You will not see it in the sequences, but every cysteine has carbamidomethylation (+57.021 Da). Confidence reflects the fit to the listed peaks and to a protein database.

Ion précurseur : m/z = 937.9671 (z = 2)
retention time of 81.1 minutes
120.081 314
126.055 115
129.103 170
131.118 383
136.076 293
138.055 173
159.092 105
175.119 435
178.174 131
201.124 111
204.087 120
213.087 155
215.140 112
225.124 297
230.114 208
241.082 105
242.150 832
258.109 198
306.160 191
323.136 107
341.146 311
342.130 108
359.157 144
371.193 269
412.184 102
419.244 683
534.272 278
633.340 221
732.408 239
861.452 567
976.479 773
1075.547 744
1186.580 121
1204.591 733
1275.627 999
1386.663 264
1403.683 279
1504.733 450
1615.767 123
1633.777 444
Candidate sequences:
#1 LQQ[Deamidated]TQAQ[Deamidated]VDEVVDIMR: 0.99
Modified residues: deamidation on Q3 and deamidation on Q7; Calculated mass: 1873.9091 Da; Mass error: +5.6 ppm; Intensity explained: 79%; Cleavages seen: 14 of 15; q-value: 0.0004; Precursor neutral mass: 1873.920 Da; Residues the ladder does not order: L1-Q2
Assignments: 175.119 [y1]; 306.160 [y2]; 419.244 [y3]; 534.272 [y4]; 633.340 [y5]; 732.408 [y6]; 861.452 [y7]; 976.479 [y8]; 1075.547 [y9]; 1204.591 [y10]; 1275.627 [y11]; 1403.683 [y12]; 1504.733 [y13]; 1633.777 [y14]; 242.150 [b2]; 371.193 [b3]; 1186.580 [y10-H2O]; 1386.663 [y12-NH3]; 1615.767 [y14-H2O]; 225.124 [b2-NH3]; 230.114 [internal TQ]; 258.109 [internal QQ[Deamidated]]; 341.146 [internal QQ[Deamidated]T-H2O]; 359.157 [internal QQ[Deamidated]T]

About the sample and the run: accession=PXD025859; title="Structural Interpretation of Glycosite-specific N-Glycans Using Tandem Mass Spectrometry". Experimental condition: organism: Mus musculus; material: brain; treatment: sialidase. The protease used was trypsin. MS instrument: Orbitrap Fusion Lumos | fragmentation: HCD.